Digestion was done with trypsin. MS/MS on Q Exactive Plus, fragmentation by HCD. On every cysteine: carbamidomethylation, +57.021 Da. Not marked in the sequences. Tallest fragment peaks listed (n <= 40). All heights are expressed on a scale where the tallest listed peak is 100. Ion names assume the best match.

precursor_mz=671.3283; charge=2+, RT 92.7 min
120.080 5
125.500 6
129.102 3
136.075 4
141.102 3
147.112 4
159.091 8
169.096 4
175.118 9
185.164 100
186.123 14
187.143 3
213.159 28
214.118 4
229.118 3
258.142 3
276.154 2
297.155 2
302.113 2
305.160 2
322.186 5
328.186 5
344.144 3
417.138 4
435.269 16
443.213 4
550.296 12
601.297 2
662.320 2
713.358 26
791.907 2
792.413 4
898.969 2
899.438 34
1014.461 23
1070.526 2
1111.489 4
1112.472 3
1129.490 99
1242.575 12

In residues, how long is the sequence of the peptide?
10 residues long.

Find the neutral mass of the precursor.
1340.642 Da, which is the difference m/z − 1.00728 multiplied by 2.

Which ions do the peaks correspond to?
175.118 is y(1) +R, 322.186 is y(2) +F, 435.269 is y(3) +L, 550.296 is y(4) +D, 713.358 is y(5) +Y, 899.438 is y(6) +W, 1014.461 is y(7) +D, 1129.490 is y(8) +D, 1242.575 is y(9) +I, 213.159 is b(2) +VI, 328.186 is b(3) +D, 443.213 is b(4) +D, 305.160 is y(2)-NH3, 1111.489 is y(8)-H2O, 1112.472 is y(8)-NH3, 185.164 is a(2), 662.320 is p-H2O²⁺, 229.118 is int ID, 302.113 is int DW, 344.144 is int IDD, 417.138 is int DDW, 120.080 is imm F, 136.075 is imm Y, 159.091 is imm W

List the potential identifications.
VIDDWYDLFR (near certain, 99%)